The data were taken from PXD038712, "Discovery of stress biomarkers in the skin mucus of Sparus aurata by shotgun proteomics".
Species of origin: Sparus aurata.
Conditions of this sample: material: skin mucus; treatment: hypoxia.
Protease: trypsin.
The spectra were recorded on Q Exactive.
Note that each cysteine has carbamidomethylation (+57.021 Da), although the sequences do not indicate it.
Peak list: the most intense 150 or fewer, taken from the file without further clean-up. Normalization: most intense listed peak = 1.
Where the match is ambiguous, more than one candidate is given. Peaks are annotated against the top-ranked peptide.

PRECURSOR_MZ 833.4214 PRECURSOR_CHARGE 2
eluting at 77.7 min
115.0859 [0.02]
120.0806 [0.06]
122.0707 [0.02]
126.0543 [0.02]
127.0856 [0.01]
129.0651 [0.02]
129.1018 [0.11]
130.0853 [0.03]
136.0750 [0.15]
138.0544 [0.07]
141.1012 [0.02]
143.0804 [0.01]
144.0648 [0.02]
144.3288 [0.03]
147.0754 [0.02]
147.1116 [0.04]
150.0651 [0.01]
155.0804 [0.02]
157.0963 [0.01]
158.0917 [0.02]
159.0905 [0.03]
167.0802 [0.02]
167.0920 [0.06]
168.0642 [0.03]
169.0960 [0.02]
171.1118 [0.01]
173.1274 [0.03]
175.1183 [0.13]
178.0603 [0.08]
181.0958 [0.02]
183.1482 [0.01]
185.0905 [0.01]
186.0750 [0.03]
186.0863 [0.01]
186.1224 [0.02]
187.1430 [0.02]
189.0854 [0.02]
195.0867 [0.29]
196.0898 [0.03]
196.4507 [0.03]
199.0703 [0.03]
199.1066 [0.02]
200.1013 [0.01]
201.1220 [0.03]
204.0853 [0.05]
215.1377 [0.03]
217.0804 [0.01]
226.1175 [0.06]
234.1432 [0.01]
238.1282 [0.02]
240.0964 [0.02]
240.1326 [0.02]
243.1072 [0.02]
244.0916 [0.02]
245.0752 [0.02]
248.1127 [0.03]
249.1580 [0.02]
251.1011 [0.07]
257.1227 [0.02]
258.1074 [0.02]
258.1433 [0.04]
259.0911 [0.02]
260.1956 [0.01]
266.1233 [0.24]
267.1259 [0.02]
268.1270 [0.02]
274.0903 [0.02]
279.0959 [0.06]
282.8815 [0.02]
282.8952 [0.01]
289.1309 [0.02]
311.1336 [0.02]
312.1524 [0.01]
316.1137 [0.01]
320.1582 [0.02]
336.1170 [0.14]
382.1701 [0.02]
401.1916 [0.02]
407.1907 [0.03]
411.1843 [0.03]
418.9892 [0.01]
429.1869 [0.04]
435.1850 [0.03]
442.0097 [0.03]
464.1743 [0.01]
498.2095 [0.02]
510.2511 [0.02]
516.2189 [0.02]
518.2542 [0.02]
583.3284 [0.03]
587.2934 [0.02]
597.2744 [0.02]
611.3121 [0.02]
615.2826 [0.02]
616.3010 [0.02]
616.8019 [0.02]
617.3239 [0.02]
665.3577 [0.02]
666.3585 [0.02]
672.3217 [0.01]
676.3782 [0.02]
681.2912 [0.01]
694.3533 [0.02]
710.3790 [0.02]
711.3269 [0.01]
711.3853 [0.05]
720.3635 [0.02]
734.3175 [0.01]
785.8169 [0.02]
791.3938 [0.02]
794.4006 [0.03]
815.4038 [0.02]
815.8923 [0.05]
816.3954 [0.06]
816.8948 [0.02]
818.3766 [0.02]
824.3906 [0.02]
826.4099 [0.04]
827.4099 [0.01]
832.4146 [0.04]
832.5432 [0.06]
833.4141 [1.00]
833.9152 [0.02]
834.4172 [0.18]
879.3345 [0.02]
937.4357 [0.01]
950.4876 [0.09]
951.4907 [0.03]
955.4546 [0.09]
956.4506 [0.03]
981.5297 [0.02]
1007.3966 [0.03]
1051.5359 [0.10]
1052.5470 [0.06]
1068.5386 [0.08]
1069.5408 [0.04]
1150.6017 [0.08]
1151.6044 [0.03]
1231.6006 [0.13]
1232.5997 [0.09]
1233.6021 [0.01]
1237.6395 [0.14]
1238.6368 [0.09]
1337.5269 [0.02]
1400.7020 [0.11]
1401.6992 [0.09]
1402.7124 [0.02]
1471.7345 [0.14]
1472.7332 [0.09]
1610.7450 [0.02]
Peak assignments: 833.4141 parent++ | 195.0867 b2 | 266.1233 b3 | 136.0750 Imm-Y | 1471.7345 y13 | 1237.6395 y11 | 175.1183 y1 | 1400.7020 y12 | 129.1018 internal-GV-CO | 1051.5359 y9 | 950.4876 y8 | 1238.6368 y11 13C | 1472.7332 y13 13C | 1401.6992 y12 13C | 1150.6017 y10 | 251.1011 internal-YS | 1052.5470 y9 13C | 167.0920 a2 | 258.1433 internal-VTG | 429.1869 b4 | 173.1274 internal-VT-CO | 794.4006 y6 | 951.4907 y8 13C | 196.0898 b2 13C | 201.1220 internal-VT | 248.1127 b3-H2O | 1151.6044 y10 13C | 615.2826 b6 | 833.9152 parent++ 13C | 498.2095 b5-H2O | 1402.7124 y12 13C2 | 238.1282 a3 | 240.1326 internal-VTG-H2O | 516.2189 b5 | 587.2934 a6 | 267.1259 b3 13C | 597.2744 b6-H2O | 158.0917 y1-NH3 | 401.1916 a4 | 259.0911 internal-EE | 665.3577 y5 | 157.0963 internal-GV
Interpretation: GHAYSVTGVEEVVYR 90%
PTMs: none | Calculated mass: 1664.8158 Da | Mass error: +7.4 ppm | Backbone bonds with an ion: 9 of 14 | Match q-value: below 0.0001 | Measured neutral mass: 1664.828 Da
Likely co-fragmented peptide: DYGVYLEDQGHTLR, 2+, precursor 833.40. Ions: 279.0959 b2 | 336.1170 b3 | 435.1850 b4 | 583.3284 y5 | 711.3269 b6 | 711.3853 y6 | 826.4099 y7 | 955.4546 y8 | 1068.5386 y9 | 1231.6006 y10